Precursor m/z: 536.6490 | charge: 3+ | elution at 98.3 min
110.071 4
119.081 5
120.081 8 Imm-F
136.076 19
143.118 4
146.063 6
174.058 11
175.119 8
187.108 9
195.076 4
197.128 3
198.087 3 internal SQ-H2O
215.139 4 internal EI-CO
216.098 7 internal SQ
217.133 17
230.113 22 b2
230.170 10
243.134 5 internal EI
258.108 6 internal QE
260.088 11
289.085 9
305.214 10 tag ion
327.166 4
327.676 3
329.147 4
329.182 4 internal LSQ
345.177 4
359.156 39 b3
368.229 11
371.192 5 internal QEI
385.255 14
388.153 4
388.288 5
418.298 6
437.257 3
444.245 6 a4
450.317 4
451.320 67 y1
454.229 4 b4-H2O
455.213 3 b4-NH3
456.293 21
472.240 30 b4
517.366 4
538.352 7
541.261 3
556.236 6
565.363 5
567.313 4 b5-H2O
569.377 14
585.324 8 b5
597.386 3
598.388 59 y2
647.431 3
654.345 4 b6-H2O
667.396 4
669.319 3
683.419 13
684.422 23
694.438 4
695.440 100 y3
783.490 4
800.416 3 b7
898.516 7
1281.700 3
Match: TQEILSQLPFK[TMTpro]
Estimated confidence: 99%
Could also be: none
PTMs: a TMTpro tag on K11 | Bonds covered: 8 of 10 | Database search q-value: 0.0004 | Observed mass: 1606.925 Da | Residues whose order the peaks leave open: T1-Q2, S6-Q7

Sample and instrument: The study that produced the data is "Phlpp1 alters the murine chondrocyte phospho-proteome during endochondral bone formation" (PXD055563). The sample was prepared from Mus musculus. Sample details: material: chondrocytes; extract: total protein (unenriched); fraction: 06. Protease for the digest: trypsin. For these measurements the instrument was Orbitrap Fusion Lumos.